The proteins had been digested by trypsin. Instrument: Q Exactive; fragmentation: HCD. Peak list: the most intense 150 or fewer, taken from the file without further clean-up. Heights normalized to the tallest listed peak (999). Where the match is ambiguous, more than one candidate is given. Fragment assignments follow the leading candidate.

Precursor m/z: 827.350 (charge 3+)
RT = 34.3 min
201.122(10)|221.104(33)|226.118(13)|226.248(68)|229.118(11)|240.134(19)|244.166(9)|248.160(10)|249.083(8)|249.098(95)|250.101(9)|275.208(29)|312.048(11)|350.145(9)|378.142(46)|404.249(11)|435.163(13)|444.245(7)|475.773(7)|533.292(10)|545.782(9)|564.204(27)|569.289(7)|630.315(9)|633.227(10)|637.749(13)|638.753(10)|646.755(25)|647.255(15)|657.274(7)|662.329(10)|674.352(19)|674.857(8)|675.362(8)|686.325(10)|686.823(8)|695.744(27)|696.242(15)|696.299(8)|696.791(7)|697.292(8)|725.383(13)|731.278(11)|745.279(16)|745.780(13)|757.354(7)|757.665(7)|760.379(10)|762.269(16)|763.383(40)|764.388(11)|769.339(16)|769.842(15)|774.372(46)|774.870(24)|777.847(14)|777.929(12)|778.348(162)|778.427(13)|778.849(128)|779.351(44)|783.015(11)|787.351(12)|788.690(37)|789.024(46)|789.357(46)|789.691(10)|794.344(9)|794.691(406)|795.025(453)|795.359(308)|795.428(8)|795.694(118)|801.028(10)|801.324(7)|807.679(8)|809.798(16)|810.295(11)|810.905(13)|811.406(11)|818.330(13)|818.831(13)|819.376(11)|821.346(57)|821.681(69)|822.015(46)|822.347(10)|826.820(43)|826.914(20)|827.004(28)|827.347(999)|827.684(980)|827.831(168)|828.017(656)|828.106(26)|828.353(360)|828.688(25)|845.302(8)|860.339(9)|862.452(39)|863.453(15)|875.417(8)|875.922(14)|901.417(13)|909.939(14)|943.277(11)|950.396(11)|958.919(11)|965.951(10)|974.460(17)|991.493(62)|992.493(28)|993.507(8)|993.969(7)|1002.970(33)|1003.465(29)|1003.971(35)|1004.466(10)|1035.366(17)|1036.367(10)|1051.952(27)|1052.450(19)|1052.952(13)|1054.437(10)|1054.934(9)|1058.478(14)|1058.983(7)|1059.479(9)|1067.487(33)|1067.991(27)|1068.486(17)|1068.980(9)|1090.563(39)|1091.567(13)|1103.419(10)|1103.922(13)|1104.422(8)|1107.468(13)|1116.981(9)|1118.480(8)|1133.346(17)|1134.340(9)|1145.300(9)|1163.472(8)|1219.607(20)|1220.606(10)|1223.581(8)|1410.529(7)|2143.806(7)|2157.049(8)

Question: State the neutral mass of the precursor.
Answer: Taking the proton mass 1.00728 off the m/z and then multiplying by 3 gives 2479.028 Da.

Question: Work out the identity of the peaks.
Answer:
ion	m/z
y2	275.208
y3	404.249
y4	533.292
y5	662.329
y6	763.383
y7	862.452
y8	991.493
y9	1090.563
y9++	545.782
y10	1219.607
y11++	674.352
y13++	760.379
y14++	810.905
y15++	875.417
y16++	958.919
y18++	1051.952
b2	249.098
b3	378.142
b4	435.163
b5	564.204
b10	1133.346
b12++	695.744
b13++	745.279
b14++	809.798
b19++	1103.419
y8-NH3	974.460
y16-H3PO4++	909.939
y18-H3PO4++	1002.970
y19-H3PO4++	1067.487
y19-H2O++	1107.468
b6-H3PO4	633.227
b7-H3PO4	762.269
b8-H2O	943.277
b10-H3PO4	1035.366
b11-H3PO4	1163.472
b12-H3PO4++	646.755
b19-H3PO4++	1054.437
b20-H3PO4++	1118.480
a2	221.104
a3	350.145
precursor-H3PO4+++	794.691
precursor-H2O+++	821.346
precursor+++	827.347
internal-VT	201.122
internal-EV	229.118
b2 isotope	250.101
b12-H3PO4++ isotope	647.255
y11++ isotope	674.857
y11++ 2nd isotope	675.362
b12++ isotope	696.242
b13++ isotope	745.780
y6 isotope	764.388
precursor-H3PO4+++ isotope	795.025
precursor-H3PO4+++ 2nd isotope	795.359
precursor-H3PO4+++ 3rd isotope	795.694
b14++ isotope	810.295
y14++ isotope	811.406
precursor-H2O+++ isotope	821.681
precursor-H2O+++ 2nd isotope	822.015
precursor-H2O+++ 3rd isotope	822.347
precursor+++ isotope	827.684
precursor+++ 2nd isotope	828.017
precursor+++ 3rd isotope	828.353
y7 isotope	863.453
y15++ isotope	875.922
y8 isotope	992.493
y18-H3PO4++ isotope	1003.465
y18-H3PO4++ 2nd isotope	1003.971
y18-H3PO4++ 3rd isotope	1004.466
b10-H3PO4 isotope	1036.367
y18++ isotope	1052.450
y18++ 2nd isotope	1052.952
b19-H3PO4++ isotope	1054.934
y19-H3PO4++ isotope	1067.991
y19-H3PO4++ 2nd isotope	1068.486
y19-H3PO4++ 3rd isotope	1068.980
y9 isotope	1091.567
b19++ isotope	1103.922
b19++ 2nd isotope	1104.422
b10 isotope	1134.340
y10 isotope	1220.606

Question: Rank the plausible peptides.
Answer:
1) (-17.03)-QHEGES(+79.97)ETGDKEVEVTEEEKK: 0.99

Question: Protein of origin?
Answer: DEK domain-containing chromatin-associated protein 4 (DEK4, F4K4Y5), residues 63 to 83 (other genes whose proteins hold it: 4).

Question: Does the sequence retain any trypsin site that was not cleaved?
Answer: 2 left uncut: after K11 and K20.

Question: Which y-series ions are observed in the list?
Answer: y2, y3, y4, y5, y6, y7, y8, y9, y10, y11, y13, y14, y15, y16 and y18.